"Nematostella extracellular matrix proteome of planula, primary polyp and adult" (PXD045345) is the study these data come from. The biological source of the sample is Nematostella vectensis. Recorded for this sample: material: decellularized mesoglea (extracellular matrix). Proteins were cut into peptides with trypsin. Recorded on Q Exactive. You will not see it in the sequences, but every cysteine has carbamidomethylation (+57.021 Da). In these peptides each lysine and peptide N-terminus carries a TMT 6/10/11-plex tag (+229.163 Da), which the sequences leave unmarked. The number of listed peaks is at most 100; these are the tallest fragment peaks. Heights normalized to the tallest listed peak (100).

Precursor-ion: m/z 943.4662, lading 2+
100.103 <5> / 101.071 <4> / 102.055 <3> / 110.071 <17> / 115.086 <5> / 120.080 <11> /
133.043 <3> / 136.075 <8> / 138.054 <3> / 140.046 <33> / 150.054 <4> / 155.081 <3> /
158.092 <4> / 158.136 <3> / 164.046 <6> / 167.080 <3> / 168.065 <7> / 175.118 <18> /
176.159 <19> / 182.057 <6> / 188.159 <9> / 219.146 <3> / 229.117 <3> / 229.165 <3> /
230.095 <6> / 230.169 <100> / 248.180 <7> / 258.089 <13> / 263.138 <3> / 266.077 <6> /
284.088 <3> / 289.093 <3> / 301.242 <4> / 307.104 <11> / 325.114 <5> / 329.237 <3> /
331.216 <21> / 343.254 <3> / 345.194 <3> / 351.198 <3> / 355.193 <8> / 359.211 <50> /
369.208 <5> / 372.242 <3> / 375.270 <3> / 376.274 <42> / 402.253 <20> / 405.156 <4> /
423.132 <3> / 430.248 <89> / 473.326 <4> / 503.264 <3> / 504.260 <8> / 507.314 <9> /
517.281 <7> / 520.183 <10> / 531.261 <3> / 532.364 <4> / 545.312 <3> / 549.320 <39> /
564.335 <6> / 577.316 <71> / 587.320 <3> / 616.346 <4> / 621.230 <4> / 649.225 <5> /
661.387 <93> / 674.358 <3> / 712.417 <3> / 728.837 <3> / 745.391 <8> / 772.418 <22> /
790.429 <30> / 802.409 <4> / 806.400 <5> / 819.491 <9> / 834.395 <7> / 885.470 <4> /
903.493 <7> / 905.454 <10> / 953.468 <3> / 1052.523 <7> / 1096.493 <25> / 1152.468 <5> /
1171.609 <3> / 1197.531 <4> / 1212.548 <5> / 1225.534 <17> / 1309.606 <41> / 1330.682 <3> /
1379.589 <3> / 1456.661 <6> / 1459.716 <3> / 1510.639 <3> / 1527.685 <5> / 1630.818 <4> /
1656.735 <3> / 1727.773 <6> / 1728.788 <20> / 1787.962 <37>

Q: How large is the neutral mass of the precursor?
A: 1884.918 Da, found by subtracting 1.00728 from the m/z and multiplying the difference by 2.

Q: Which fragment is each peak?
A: y1 376.274; y2 507.314; y3 564.335; y4 661.387; y5 790.429; y6 905.454; y7 1052.523; y8 1212.548; y9 1309.606; y10 1456.661; y10++ 728.837; b1 359.211; b2 430.248; b3 577.316; b5 834.395; b7 1096.493; b8 1225.534; b11 1510.639; y5-H2O 772.418; a1 331.216; a2 402.253; a3 549.320; a5 806.400; a8 1197.531; PG internal 155.081; PC-CO internal 230.095; PC internal 258.089; FPC internal 405.156; CFD internal 423.132; PCFD internal 520.183; PCFDE internal 649.225; imm. E 102.055; imm. F 120.080; imm. C(cam) 133.043; cleaved tag 230.169

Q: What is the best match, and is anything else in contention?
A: EAFPCFDEPGMK
Confidence: 0.99